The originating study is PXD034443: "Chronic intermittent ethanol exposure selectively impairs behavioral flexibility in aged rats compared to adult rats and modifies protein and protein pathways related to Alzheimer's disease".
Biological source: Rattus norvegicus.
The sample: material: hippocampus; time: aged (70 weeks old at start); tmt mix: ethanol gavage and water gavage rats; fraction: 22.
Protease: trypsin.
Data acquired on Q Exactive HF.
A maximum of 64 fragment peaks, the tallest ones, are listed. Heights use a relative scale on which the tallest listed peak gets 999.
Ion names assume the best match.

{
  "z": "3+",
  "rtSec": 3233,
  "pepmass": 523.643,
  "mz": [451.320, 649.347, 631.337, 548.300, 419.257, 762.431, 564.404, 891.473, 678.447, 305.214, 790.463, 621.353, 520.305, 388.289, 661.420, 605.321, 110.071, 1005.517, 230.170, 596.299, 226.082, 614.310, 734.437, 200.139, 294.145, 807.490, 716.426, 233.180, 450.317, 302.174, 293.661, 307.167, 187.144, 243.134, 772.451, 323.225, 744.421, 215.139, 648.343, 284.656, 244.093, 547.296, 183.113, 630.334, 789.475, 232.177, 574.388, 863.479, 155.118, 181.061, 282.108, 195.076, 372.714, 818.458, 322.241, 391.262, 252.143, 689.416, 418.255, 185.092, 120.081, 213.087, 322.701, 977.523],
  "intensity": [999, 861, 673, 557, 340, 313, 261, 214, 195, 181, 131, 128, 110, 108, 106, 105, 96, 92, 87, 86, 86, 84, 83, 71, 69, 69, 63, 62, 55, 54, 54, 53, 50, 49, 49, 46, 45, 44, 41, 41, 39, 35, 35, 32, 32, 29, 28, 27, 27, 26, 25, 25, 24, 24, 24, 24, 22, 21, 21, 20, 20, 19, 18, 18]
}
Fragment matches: y1 (451.320); y2 (564.404); y3 (678.447); y4 (807.490); b1 (419.257); b2 (548.300); b3 (649.347); b4 (762.431); b5 (891.473); b6 (1005.517); y3-17 (661.420); y4-18 (789.475); y4-17 (790.463); b3-18 (631.337); b4-18 (744.421); a1 (391.262); a2 (520.305); a3 (621.353); a4 (734.437); a5 (863.479); a6 (977.523); internal TL-28 (187.144); internal TL (215.139); internal EN-18 (226.082); internal LE (243.134); internal EN (244.093); intact tag (305.214)
Sequence: (+304.21)-NETLENLK(+304.21)
Probability correct: 0.99
Not ruled out: none in contention
Modifications: a TMTpro tag on the N-terminus and a TMTpro tag on K8
Monoisotopic mass: 1567.9067 Da
Share of listed intensity explained: 77%
Cleavages seen: 7 of 7
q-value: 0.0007
From protein: Phosphoinositide phospholipase C (Plcl2, F1M324)
Location: 1080-1087
Precursor neutral mass: 1567.907 Da